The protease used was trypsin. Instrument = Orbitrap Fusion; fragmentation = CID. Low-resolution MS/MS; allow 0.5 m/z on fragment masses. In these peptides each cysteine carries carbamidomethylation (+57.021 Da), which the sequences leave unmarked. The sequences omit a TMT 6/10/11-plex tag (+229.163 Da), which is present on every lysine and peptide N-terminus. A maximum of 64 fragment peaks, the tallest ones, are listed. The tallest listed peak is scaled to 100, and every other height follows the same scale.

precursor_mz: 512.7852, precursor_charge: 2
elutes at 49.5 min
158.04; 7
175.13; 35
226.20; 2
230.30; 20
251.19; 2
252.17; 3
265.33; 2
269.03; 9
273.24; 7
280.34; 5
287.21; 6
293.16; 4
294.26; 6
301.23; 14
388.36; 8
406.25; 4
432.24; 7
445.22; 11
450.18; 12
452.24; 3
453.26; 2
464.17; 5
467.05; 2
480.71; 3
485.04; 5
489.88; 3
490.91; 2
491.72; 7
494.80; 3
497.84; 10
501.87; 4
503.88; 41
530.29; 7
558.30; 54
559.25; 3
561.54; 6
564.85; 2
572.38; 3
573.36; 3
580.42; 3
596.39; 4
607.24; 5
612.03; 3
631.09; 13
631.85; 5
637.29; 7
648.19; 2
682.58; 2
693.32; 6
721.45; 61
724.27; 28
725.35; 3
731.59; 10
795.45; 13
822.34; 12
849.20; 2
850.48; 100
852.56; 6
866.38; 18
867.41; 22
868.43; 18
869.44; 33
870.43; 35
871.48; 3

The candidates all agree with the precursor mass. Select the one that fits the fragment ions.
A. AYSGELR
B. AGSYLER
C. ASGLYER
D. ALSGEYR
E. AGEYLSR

The answer is C. Matched b and y ions per candidate: 6 for A, 7 for B, 11 for C, 6 for D and 4 for E.

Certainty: high
Peak annotations: b6 850.48, b5 721.45, b4 558.30, precursor-H2O++ 503.88, y1 175.13, y6 724.27, b1 301.23, y3-NH3 450.18, b3 445.22, b2 388.36, y5 637.29, a1 273.24, y2-NH3 287.21, y6 isotope 725.35, y4 580.42, b4 isotope 559.25